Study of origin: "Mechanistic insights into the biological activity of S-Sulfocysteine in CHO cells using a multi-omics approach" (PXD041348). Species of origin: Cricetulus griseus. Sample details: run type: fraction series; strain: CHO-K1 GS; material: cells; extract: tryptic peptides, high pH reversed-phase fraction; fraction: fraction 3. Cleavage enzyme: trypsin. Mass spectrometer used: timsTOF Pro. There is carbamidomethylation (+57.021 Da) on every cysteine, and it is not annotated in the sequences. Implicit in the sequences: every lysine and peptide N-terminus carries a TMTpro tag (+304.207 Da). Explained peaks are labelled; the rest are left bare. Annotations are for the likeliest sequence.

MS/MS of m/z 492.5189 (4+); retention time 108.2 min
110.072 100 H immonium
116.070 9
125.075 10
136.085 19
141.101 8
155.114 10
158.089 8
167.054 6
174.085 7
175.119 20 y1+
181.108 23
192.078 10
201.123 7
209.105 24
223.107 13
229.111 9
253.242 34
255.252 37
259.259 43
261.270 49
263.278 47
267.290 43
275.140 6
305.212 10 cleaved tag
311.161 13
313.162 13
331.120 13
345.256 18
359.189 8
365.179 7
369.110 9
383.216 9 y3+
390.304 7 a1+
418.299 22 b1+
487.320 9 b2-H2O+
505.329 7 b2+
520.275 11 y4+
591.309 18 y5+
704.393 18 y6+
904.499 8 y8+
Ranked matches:
- LSTDDLNSLIAHAHR [0.99]
Calculated mass: 1966.0557 Da
Precursor error: -4.7 ppm
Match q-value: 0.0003
Stretches of unproven order: T3-N7, S8-L9, A13-H14